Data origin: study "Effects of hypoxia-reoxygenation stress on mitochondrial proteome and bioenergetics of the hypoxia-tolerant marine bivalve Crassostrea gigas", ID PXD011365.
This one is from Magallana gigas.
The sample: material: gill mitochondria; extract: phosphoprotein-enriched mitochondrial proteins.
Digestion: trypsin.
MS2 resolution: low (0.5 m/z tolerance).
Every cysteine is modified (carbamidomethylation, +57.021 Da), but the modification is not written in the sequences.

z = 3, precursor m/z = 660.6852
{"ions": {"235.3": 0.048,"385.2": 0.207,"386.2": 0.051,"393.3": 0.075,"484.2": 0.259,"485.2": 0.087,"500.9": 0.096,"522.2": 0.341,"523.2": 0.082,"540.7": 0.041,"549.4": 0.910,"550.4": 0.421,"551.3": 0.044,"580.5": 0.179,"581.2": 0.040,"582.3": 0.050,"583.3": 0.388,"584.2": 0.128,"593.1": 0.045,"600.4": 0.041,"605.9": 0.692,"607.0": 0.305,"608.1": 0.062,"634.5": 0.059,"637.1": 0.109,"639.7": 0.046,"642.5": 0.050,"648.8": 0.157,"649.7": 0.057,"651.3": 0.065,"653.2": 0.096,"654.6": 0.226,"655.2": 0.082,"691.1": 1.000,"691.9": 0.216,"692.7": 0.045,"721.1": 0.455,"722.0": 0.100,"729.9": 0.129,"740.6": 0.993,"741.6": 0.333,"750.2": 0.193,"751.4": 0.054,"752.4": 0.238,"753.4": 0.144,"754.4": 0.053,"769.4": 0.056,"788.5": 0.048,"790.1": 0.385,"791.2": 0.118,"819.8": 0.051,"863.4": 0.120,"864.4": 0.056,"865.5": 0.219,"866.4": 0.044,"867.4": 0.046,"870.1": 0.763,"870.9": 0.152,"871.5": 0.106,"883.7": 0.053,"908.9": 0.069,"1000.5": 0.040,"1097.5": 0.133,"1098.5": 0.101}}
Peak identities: 522.2 is y4; 637.1 is y5; 750.2 is y6; 863.4 is y7; 1000.5 is y8; 500.9 is y8 2+; 1097.5 is y9; 549.4 is y9 2+; 605.9 is y10 2+; 691.1 is y12 2+; 740.6 is y13 2+; 790.1 is y14 2+; 870.1 is y15 2+; 580.5 is y15 3+; 600.4 is b5; 729.9 is b13 2+; 385.2 is b3-NH3; 484.2 is b4-NH3; 582.3 is b5-H2O; 653.2 is b6-H2O; 752.4 is b7-H2O; 721.1 is b13-H2O 2+; 386.2 is b3-NH3 iso1; 485.2 is b4-NH3 iso1; 523.2 is y4 iso1; 751.4 is y6 iso1; 864.4 is y7 iso1; 1098.5 is y9 iso1
Interpretation: QLCVVAVLPHILDCQSK, 99%
Mods: only the fixed ones
Molecular formula: C86H146N24O25S2
Calculated mass: 1979.0332 Da
Precursor error: +0.3 ppm
Matched intensity: 65%
Measured neutral mass: 1979.034 Da
Order taken from the database: Q1-L2, A6-V7, C14-K17